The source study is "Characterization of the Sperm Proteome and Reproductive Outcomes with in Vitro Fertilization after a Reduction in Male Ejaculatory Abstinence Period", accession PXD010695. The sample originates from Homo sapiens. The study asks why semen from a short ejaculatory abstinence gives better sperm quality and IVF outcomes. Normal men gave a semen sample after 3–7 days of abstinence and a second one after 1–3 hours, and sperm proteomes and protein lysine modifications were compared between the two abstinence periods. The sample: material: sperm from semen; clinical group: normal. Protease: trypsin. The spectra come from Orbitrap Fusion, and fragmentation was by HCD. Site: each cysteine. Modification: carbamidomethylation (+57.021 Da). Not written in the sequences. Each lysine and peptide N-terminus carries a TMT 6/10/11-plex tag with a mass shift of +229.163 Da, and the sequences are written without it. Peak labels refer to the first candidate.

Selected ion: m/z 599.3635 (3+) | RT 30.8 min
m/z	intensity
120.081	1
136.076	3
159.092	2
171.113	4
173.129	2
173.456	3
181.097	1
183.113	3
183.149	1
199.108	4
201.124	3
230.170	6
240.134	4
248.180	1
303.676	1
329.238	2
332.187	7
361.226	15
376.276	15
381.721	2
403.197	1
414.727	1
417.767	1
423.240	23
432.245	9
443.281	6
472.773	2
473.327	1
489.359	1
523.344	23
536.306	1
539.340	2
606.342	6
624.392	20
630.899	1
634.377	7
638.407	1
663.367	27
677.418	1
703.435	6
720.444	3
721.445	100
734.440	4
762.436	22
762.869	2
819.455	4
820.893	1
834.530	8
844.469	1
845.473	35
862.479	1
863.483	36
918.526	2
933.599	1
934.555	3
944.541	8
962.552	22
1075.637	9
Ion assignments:
376.28 y1
523.34 y2
624.39 y3
721.45 y4
361.23 y4^2+
834.53 y5
417.77 y5^2+
933.60 y6
329.24 b1
443.28 b2
606.34 b3
663.37 b4
762.44 b5
863.48 b6
962.55 b7
1075.64 b8
703.44 y4-H2O
845.47 b6-H2O
944.54 b7-H2O
734.44 a5
934.56 a7
171.11 int. PT-CO
173.13 int. VT-CO
181.10 int. PT-H2O
183.11 int. VT-H2O
199.11 int. PT
201.12 int. VT
120.08 F immonium
136.08 Y immonium
230.17 whole tag
Putative peptide: VNYGVTVLPTFK
P(correct): 0.99
Mass error: +2.1 ppm | Intensity explained: 82% | Cleavages seen: 11 of 11 | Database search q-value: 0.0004 | Taxon: Escherichia coli